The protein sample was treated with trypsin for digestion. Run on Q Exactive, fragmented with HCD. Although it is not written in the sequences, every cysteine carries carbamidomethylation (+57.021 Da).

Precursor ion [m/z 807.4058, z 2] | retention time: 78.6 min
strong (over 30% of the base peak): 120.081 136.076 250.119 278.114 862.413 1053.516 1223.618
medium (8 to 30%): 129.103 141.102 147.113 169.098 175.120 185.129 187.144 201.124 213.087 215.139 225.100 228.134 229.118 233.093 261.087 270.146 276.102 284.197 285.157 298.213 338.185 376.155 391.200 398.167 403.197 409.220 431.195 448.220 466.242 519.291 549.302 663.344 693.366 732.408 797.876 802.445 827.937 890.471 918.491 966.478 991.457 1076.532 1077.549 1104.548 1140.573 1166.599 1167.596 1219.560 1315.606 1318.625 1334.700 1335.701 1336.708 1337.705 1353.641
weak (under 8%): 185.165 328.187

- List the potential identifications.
  YNLGISCINLGAYR (confidence 0.99)

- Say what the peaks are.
  175.120: y1 | 338.185: y2 | 409.220: y3 | 466.242: y4 | 693.366: y6 | 966.478: y8 | 1053.516: y9 | 1166.599: y10 | 1223.618: y11 | 1336.708: y12 | 278.114: b2 | 391.200: b3 | 448.220: b4 | 261.087: b2-NH3 | 431.195: b4-NH3 | 250.119: a2 | 201.124: int(IS) | 228.134: int(NL) | 284.197: int(LGI) | 285.157: int(NLG) | 136.076: imm Y | 1167.596: y10 M+1 | 1337.705: y12 M+1

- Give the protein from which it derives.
  PEX5-related protein (Pex5l, Q8C437), residues 487 to 500.